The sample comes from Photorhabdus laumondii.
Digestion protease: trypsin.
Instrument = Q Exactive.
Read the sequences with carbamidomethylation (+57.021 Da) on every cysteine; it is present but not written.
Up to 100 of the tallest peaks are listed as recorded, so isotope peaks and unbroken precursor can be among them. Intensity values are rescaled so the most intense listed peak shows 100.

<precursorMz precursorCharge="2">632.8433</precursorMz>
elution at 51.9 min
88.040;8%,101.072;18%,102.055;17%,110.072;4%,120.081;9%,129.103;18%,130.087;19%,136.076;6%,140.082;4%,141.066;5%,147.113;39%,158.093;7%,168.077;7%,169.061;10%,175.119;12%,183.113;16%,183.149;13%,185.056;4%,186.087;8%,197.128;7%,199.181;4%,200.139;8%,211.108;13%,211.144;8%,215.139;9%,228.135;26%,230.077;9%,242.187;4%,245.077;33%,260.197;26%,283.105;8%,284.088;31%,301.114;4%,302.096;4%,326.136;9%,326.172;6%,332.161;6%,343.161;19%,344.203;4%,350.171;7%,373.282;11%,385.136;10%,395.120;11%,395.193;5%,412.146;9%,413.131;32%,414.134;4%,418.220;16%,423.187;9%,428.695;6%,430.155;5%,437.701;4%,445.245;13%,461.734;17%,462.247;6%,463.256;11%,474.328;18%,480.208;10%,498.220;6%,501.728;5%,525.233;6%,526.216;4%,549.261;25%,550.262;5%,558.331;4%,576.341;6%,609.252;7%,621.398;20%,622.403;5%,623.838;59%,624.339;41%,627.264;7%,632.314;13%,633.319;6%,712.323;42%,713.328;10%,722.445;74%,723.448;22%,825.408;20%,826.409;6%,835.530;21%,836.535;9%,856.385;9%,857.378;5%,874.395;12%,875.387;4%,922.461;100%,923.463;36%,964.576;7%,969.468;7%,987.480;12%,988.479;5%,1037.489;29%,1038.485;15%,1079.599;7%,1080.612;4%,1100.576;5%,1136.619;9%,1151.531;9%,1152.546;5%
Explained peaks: [(147.113, "y1 +K"), (260.197, "y2 +I"), (373.282, "y3 +L"), (474.328, "y4 +T"), (621.398, "y5 +F"), (722.445, "y6 +T"), (835.530, "y7 +I"), (964.576, "y8 +E"), (1079.599, "y9 +D"), (1136.619, "y10 +G"), (186.087, "b2 +QG"), (301.114, "b3 +D"), (430.155, "b4 +E"), (129.103, "y1-H2O"), (130.087, "y1-NH3"), (242.187, "y2-H2O"), (168.077, "b2-H2O"), (169.061, "b2-NH3"), (283.105, "b3-H2O"), (284.088, "b3-NH3"), (412.146, "b4-H2O"), (413.131, "b4-NH3"), (525.233, "b5-H2O"), (526.216, "b5-NH3"), (627.264, "b6-NH3"), (874.395, "b8-H2O"), (987.480, "b9-H2O"), (101.072, "a1"), (158.093, "a2"), (623.838, "precursor-H2O(2+)"), (197.128, "internal-IT-H2O"), (215.139, "internal-IT"), (245.077, "internal-DE"), (302.096, "internal-GDE"), (332.161, "internal-TFT-H2O"), (350.171, "internal-TFT"), (463.256, "internal-ITFT"), (88.040, "D immonium"), (102.055, "E immonium"), (120.081, "F immonium"), (414.134, "b4-NH3+i"), (622.403, "y5+i"), (624.339, "precursor-H2O(2+)+i"), (723.448, "y6+i"), (836.535, "y7+i"), (875.387, "b8-H2O+i"), (988.479, "b9-H2O+i"), (1080.612, "y9+i")]
Match: QGDEITFTLIK
Match probability: 99%
Modified residues: none
Elemental formula: C57H93N13O19
Precursor mass error: +0.8 ppm
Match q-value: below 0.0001
Source protein: Coenzyme A biosynthesis bifunctional protein CoaBC (coaBC, A0A6L9JRG8)
Residues: 295-305
Taxon: Photorhabdus laumondii
Observed mass: 1263.672 Da
Order taken from the database: none
Probably co-isolated: LNDPLYMGWR, charge 2, m/z 632.81; its peaks: y1 175.119, b2 228.135, b3 343.161, y3 418.220, y4 549.261, y5 712.323, y6 825.408, y7 922.461, y8 1037.489, y9 1151.531